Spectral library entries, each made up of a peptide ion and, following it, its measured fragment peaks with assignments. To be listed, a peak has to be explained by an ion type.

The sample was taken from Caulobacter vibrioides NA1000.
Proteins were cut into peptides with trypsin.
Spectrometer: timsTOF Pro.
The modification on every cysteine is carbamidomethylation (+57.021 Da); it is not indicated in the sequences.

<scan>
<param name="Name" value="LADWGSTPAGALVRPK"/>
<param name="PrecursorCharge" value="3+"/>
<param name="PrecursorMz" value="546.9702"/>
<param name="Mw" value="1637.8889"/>
<ms2>
  <pt mz="244.164" intensity="2.84" ann="y2"/>
  <pt mz="274.116" intensity="11.53" ann="int(DW-CO)"/>
  <pt mz="300.155" intensity="2.49" ann="b3"/>
  <pt mz="302.114" intensity="5.31" ann="int(DW)"/>
  <pt mz="359.134" intensity="6.43" ann="int(DWG)"/>
  <pt mz="383.238" intensity="2.64" ann="y3-NH3"/>
  <pt mz="400.267" intensity="10.12" ann="y3"/>
  <pt mz="499.331" intensity="21.11" ann="y4"/>
  <pt mz="543.256" intensity="3.44" ann="b5"/>
  <pt mz="612.417" intensity="24.94" ann="y5"/>
  <pt mz="630.286" intensity="2.49" ann="b6"/>
  <pt mz="670.376" intensity="6.71" ann="y13^2+"/>
  <pt mz="683.453" intensity="9.48" ann="y6"/>
  <pt mz="713.324" intensity="5.31" ann="b7-H2O"/>
  <pt mz="727.895" intensity="3.12" ann="y14^2+"/>
  <pt mz="740.474" intensity="39.31" ann="y7"/>
  <pt mz="811.514" intensity="24.57" ann="y8"/>
  <pt mz="891.542" intensity="3.63" ann="y9-NH3"/>
  <pt mz="908.566" intensity="100.00" ann="y9"/>
  <pt mz="1009.617" intensity="22.14" ann="y10"/>
  <pt mz="1096.640" intensity="3.24" ann="y11"/>
  <pt mz="1153.667" intensity="21.33" ann="y12"/>
  <pt mz="1525.799" intensity="9.77" ann="y15"/>
</ms2>
</scan>
How sure: very strong